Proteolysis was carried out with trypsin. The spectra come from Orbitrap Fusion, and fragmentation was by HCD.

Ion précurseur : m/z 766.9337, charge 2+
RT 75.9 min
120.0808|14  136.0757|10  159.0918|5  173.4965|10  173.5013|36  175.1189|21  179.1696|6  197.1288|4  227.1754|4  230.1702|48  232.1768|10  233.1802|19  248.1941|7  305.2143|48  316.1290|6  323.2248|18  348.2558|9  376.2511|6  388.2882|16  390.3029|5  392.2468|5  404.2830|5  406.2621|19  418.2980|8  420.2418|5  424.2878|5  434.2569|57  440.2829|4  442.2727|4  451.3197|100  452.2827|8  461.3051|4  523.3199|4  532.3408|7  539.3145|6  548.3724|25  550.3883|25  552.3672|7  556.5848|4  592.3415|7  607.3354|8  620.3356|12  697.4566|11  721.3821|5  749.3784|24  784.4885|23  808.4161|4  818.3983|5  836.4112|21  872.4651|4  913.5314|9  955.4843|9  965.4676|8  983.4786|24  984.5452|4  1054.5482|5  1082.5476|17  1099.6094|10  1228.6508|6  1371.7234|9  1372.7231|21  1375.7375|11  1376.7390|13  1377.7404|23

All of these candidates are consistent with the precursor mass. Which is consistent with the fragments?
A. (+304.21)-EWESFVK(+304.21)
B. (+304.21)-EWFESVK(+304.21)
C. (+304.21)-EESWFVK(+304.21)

A ((+304.21)-EWESFVK(+304.21)).

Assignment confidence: 99%
Assigned peaks: {"F immonium": 120.0808, "W immonium": 159.0918, "tag ion": 305.2143, "int(WE)": 316.1290, "a1": 406.2621, "b1": 434.2569, "y1": 451.3197, "y2": 550.3883, "a2": 592.3415, "b2": 620.3356, "y3": 697.4566, "a3": 721.3821, "b3": 749.3784, "y4": 784.4885, "a4": 808.4161, "b4-H2O": 818.3983, "b4": 836.4112, "y5": 913.5314, "a5": 955.4843, "b5-H2O": 965.4676, "b5": 983.4786, "a6": 1054.5482, "b6": 1082.5476, "y6": 1099.6094}